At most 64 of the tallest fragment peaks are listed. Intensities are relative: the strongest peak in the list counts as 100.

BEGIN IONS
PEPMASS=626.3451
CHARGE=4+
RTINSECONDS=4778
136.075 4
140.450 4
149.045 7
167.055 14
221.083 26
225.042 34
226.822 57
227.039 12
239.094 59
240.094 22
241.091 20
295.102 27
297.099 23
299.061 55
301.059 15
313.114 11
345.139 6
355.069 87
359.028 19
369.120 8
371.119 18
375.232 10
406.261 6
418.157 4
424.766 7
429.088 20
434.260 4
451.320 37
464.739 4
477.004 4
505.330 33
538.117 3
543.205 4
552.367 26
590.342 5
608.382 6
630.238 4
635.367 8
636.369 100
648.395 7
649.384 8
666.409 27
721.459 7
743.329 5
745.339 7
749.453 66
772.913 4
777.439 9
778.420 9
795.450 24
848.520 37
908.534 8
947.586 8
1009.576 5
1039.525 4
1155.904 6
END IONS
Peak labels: 451.320 y1 +K[TMTpro]; 552.367 y2 +T; 666.409 y3 +N; 795.450 y4 +E; 908.534 y5 +I; 1009.576 y6 +T; 406.261 b1 +[TMTpro]-T; 505.330 b2 +V; 636.369 b3 +M; 749.453 b4 +I; 848.520 b5 +V; 947.586 b6 +V; 648.395 y3-H2O; 649.384 y3-NH3; 777.439 y4-H2O; 778.420 y4-NH3; 721.459 a4; 345.139 int. SQE; 418.157 int. SDSQ
Top hit: [TMTpro]-TVMIVVSDSQETIENTK[TMTpro] (prob. 0.99)
Share of listed intensity explained: 41%
Cleavages seen: 12 of 16
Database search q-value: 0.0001
Protein match: DNA binding HTH domain-containing protein (Bd1238, Q6MNL0)
Location: 4-20
Taxon: Bdellovibrio bacteriovorus
Measured neutral mass: 2501.351 Da
Residues whose order the peaks leave open: S7-E11

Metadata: The origin of the sample is Bdellovibrio bacteriovorus HD100. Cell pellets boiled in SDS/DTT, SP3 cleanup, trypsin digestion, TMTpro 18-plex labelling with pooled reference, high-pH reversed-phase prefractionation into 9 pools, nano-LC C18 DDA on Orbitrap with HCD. The sample: strain: HD100 and K-12 MG1655; material: cell pellet; genotype: wild type; medium: Ca/HEPES buffer. The digestion used trypsin. Data were collected on Orbitrap Fusion Lumos.